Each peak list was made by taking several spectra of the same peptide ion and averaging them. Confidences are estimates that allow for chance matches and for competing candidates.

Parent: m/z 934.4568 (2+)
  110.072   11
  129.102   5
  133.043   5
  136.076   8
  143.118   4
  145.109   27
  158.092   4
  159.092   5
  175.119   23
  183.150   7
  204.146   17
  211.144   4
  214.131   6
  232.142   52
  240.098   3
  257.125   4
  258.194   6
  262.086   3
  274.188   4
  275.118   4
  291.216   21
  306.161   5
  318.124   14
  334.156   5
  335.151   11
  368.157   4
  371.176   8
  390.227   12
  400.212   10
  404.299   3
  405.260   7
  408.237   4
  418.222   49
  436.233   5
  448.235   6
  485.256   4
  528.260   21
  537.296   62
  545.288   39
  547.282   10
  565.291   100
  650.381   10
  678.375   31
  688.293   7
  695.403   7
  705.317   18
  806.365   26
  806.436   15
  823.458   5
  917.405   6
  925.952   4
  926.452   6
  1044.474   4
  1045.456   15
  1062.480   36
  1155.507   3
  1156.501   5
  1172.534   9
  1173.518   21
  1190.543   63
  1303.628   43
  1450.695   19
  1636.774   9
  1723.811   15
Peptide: (+144.10)-SWFIQQQTC(+57.02)PIC(+57.02)R
Probability correct: 0.99
Could also be: none close
Explained intensity: 86%
Backbone bonds with an ion: 11 of 12
Stretches of unproven order: none
Fragment matches:
mz,ion
133.043,imm. C(cam)
145.109,whole tag
158.092,y1-NH3
159.092,imm. W
175.119,y1
183.150,int. PI-CO
204.146,a1
211.144,int. PI
232.142,b1
257.125,int. QQ
262.086,int. TC(+57.02)
306.161,int. WF-CO
318.124,y2-NH3
334.156,int. WF
335.151,y2
371.176,int. C(+57.02)PI
390.227,a2
400.212,b2-H2O
418.222,b2
448.235,y3
528.260,y4-NH3
537.296,a3
545.288,y4
547.282,b3-H2O
565.291,b3
650.381,a4
678.375,b4
688.293,y5-NH3
705.317,y5
806.365,y6
806.436,b5
917.405,y7-NH3
925.952,precursor-NH3++
926.452,precursor-NH3++ isotope
1044.474,y8-H2O
1045.456,y8-NH3
1062.480,y8
1172.534,y9-H2O
1173.518,y9-NH3
1190.543,y9
1303.628,y10
1450.695,y11
1636.774,y12

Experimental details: The sample was obtained from Plasmodium falciparum. Ions fragmented via HCD.